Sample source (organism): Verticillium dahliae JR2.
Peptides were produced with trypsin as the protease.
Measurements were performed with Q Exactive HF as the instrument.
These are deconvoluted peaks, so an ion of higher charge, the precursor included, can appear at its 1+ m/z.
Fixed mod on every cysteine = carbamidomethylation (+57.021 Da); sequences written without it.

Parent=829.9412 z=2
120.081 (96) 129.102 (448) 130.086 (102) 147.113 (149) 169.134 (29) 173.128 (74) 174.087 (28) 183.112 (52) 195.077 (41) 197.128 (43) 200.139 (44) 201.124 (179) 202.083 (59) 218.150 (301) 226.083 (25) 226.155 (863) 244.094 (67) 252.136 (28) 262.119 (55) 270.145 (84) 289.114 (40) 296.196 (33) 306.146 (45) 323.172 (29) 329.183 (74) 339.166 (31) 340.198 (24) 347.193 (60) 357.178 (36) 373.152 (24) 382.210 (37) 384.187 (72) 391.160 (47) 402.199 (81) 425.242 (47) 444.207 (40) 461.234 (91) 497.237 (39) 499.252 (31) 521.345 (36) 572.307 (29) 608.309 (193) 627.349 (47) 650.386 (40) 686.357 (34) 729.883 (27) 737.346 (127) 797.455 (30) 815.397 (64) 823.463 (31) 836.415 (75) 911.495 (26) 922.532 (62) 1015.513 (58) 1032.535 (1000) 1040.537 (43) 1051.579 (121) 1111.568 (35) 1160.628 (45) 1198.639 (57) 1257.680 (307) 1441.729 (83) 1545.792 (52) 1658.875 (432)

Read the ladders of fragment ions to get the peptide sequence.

For the precursor at m/z 829.9412 in charge state 2+, the neutral mass is 1657.868 Da.

y fragments, read from the C-terminus, starting with one water and one proton (19.018):
y1 147.113: +128.095 = K
y2 218.150: +71.037 = A
y3 347.193: +129.043 = E
y4 461.234: +114.041 = N
y5 608.309: +147.075 = F
y6 737.346: +129.037 = E
y7 836.415: +99.069 = V
y9 1032.535: +196.120 = possibly P + V (order not shown)
y10 1160.628: +128.093 = K
y11 1257.680: +97.052 = P
y 1545.792: +288.112 = possibly C(+57.02) + K (order not shown)
Step from the last y ion to MH+: 113.08 = L/I

The b series is read from the N-terminus and starts from a proton (1.007):
b2 201.124: +200.117 = possibly L/I + S, or T + V (order not shown)
b4 402.199: +201.075 = possibly N + S (order not shown)
b5 499.252: +97.053 = P
b6 627.349: +128.097 = K
b8 823.463: +196.114 = possibly P + V (order not shown)
b9 922.532: +99.069 = V
b10 1051.579: +129.047 = E
b11 1198.639: +147.060 = F
b13 1441.729: +243.090 = possibly D + Q, or E + N, or G + W (order not shown)
What remains between the final b ion and the whole peptide (MH+, less water)? 199.14 = possibly A + K (order not shown)

The complement of y 1545.792 lies 87.03 from b 201.124: S

That gives LS<gap 201.075>PK<gap 196.114>VEFNEAK; these steps do not settle the rest. Leu and Ile weigh the same, so both are written L.

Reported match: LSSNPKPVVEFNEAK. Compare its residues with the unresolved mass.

201.075 Da is SN, whose residues add up to 201.075.
196.114 Da is PV, whose residues add up to 196.121.
Calculated mass 1657.868 Da; observed 1657.868 Da.

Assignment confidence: secure
Peaks accounted for: 120.08 is immonium F, 129.10 is y1-H2O+, 130.09 is y1-NH3+, 147.11 is y1+, 169.13 is internal PV-CO, 173.13 is a2+, 174.09 is internal SN-CO, 183.11 is b2-H2O+, 197.13 is internal PV, 200.14 is y2-H2O+, 201.12 is b2+, 202.08 is internal SN, 218.15 is y2+, 226.08 is internal NE-H2O, 226.16 is internal PK, 244.09 is internal NE, 262.12 is internal FN, 270.15 is b3-H2O+, 289.11 is internal SSN, 296.20 is internal PVV, 329.18 is y3-H2O+, 340.20 is internal NPK, 347.19 is y3+, 373.15 is internal EFN-H2O, 384.19 is b4-H2O+, 391.16 is internal EFN, 402.20 is b4+, 425.24 is internal PVVE, 444.21 is y4-NH3+, 461.23 is y4+, 499.25 is b5+, 521.35 is internal PKPVV, 572.31 is y10-NH3++, 608.31 is y5+, 627.35 is b6+, 650.39 is internal PKPVVE, 686.36 is y12++, 729.88 is y13++, 737.35 is y6+, 823.46 is b8+, 836.42 is y7+, 922.53 is b9+, 1015.51 is y9-NH3+, 1032.54 is y9+, 1051.58 is b10+, 1160.63 is y10+, 1198.64 is b11+, 1257.68 is y11+, 1441.73 is b13+, 1545.79 is y14+, 1658.88 is parent+